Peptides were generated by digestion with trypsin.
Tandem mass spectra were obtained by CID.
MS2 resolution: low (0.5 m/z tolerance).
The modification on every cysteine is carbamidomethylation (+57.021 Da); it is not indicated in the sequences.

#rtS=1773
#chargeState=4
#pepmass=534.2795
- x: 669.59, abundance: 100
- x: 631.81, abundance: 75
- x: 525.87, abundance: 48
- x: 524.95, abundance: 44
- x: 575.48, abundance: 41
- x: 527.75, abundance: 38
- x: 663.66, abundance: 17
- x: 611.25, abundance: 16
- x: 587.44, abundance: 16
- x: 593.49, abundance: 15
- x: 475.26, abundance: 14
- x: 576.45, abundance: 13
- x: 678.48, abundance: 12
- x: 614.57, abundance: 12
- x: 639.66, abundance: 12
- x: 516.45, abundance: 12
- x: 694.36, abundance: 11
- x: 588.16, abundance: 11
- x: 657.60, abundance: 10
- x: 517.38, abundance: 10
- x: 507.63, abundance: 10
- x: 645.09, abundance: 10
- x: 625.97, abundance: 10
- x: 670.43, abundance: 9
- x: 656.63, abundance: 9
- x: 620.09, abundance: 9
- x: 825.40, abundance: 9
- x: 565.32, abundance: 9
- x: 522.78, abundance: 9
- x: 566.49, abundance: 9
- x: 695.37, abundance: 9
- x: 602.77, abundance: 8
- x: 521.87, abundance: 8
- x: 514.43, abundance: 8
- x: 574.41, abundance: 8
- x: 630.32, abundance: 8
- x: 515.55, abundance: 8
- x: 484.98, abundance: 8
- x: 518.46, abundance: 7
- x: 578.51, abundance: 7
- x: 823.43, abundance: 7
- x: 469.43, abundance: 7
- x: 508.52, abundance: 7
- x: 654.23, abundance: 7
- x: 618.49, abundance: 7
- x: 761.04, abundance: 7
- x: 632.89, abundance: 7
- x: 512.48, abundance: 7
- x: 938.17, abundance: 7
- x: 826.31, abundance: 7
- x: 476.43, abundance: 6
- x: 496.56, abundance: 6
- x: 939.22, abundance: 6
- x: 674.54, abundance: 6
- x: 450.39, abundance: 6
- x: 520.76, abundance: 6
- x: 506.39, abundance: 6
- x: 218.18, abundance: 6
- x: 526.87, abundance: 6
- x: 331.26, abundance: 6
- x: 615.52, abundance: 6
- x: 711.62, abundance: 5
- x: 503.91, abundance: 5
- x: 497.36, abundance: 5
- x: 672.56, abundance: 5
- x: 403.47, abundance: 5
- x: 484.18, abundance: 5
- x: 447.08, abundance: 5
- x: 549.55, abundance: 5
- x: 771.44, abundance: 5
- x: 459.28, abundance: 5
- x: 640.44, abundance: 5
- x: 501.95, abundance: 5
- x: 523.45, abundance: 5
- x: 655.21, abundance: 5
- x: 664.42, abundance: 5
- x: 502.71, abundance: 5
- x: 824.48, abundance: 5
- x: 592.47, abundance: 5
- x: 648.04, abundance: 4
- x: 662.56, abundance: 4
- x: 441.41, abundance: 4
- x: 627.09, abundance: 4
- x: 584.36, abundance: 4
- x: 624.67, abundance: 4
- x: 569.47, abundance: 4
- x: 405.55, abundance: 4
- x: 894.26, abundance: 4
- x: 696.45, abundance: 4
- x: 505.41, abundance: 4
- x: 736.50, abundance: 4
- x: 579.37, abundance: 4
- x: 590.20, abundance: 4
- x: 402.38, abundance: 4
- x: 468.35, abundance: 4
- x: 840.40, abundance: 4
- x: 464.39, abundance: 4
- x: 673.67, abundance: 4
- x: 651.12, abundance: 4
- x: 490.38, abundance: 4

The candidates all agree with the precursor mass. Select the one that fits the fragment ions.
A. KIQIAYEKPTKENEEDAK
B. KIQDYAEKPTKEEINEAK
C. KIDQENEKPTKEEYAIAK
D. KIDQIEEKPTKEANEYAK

C, which is KIDQENEKPTKEEYAIAK. Matches among the b and y ions: 10 for A, 14 for B, 24 for C and 17 for D.

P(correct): 99%
Peaks accounted for: 218.18 is y2, 331.26 is y3, 402.38 is y4, 565.32 is y5, 575.48 is y10^2, 593.49 is y15^3, 631.81 is y16^3, 639.66 is y11^2 or b16^3, 656.63 is b11^2, 669.59 is y17^3, 694.36 is y6, 823.43 is y7, 824.48 is y7 iso1, 825.40 is y14^2